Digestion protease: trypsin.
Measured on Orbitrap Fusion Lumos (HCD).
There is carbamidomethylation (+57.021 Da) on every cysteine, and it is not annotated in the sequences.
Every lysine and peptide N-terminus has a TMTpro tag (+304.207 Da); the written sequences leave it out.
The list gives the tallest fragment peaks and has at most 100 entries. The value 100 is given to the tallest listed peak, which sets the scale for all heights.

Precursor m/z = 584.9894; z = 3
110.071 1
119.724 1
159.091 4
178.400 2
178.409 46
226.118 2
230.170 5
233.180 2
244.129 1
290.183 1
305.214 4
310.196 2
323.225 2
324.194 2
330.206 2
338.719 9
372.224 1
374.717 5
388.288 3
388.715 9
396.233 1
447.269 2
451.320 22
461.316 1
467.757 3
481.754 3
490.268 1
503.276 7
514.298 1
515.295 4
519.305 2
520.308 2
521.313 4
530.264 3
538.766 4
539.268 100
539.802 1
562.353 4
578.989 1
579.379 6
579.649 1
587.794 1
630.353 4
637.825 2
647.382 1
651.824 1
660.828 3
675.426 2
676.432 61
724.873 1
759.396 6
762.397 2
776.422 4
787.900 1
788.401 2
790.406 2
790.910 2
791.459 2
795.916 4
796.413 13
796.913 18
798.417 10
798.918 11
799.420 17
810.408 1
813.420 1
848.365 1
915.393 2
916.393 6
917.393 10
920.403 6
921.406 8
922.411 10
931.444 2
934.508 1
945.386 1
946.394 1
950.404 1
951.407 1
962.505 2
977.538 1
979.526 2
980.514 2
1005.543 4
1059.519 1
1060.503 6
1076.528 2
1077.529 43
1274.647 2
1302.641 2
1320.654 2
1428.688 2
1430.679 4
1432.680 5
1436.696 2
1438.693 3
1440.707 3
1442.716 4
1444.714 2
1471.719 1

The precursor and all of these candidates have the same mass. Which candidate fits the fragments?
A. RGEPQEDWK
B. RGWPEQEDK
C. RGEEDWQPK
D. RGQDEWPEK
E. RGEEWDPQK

RGEEWDPQK, labeled E.

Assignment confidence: very high
Assignments:
ion	m/z
y1	451.320
y2	579.379
y3	676.432
y3++	338.719
y4	791.459
y4++	396.233
y5	977.538
b1	461.316
b3	647.382
b3++	324.194
b4	776.422
b4++	388.715
b5	962.505
b5++	481.754
b6	1077.529
b6++	539.268
b7++	587.794
b8	1302.641
b8++	651.824
y2-NH3	562.353
y3-NH3++	330.206
y8-H2O++	637.825
b3-NH3	630.353
b4-NH3	759.396
b6-H2O	1059.519
b6-NH3	1060.503
b6-H2O++	530.264
a5	934.508
a8	1274.647
precursor-H2O+++	578.989
internal-PQ	226.118
imm. W	159.091
cleaved tag	305.214